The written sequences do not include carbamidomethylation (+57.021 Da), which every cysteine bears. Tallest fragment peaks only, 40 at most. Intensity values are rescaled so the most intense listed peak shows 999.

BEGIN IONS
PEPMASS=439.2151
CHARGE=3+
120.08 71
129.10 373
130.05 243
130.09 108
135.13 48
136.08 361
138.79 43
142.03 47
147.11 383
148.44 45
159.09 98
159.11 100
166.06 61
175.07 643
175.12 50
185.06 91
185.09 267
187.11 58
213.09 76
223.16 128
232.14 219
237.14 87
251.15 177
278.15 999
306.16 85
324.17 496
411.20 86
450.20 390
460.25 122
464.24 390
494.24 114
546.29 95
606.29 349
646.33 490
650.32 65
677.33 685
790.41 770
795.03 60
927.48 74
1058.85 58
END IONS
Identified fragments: 147.11 (y1); 278.15 (y2); 450.20 (y4); 606.29 (y6); 677.33 (y7); 790.41 (y8); 927.48 (y9); 464.24 (y9 2+); 129.10 (y1-H2O); 130.09 (y1-NH3); 185.06 (b2-H2O); 175.07 (a2); 159.11 (int SV-CO); 187.11 (int SV); 237.14 (int VH); 306.16 (int SVH-H2O); 324.17 (int SVH); 411.20 (int SSVH)
Candidate: DSSVHIAGVGDMK, 0.99
Modifications: none
Cleavages seen: 7 of 12
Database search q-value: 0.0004
Source protein: Ribosome biogenesis protein BMS1 homolog (LOC113500257, A0A7E5W8F9)
Organism: Trichoplusia ni
Neutral mass: 1314.623 Da
Order not shown by the fragments: D1-V4, G8-V9, G10-D11

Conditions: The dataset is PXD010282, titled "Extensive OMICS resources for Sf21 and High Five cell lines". Species in the dataset: Spodoptera frugiperda and Trichoplusia ni. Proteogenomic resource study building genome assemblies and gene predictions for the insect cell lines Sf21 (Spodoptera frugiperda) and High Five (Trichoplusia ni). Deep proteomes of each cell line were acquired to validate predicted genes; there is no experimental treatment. Sample details: strain: High Five; material: cells; extract: tryptic peptides, high pH reversed-phase prefractionated; method: MaxQuant Andromeda peak list, HCD FTMS. The protease used was trypsin. Peaks come from MaxQuant's processed lists, in which most multiply charged fragments are given as 1+.